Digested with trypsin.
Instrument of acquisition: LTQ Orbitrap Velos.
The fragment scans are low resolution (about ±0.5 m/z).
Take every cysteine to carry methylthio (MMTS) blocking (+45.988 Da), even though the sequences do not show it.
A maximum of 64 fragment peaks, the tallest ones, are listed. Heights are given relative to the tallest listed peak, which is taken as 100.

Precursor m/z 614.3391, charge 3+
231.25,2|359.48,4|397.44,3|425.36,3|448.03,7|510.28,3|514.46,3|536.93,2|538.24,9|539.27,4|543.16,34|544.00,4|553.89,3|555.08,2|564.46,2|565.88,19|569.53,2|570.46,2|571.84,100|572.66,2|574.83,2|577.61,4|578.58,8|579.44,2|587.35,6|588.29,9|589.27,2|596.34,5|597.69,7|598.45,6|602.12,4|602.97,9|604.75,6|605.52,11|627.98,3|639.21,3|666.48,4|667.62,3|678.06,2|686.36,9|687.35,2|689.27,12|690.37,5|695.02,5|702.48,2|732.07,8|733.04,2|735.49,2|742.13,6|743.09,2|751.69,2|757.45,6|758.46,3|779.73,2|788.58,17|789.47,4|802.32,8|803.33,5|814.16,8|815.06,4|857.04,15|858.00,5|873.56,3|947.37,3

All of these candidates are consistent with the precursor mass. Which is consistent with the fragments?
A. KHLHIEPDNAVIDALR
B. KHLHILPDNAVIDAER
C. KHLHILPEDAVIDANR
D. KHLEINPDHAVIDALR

D: KHLEINPDHAVIDALR.

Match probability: 99%
Fragment annotation:
571.84	y15+++
543.16	b9++
565.88	y15-H2O+++
788.58	y14++
857.04	y15++
686.36	y6
578.58	b10++
757.45	y7
587.35	y5
553.89	y10++
758.46	y7 13C
947.37	b8
687.35	y6 13C
735.49	b6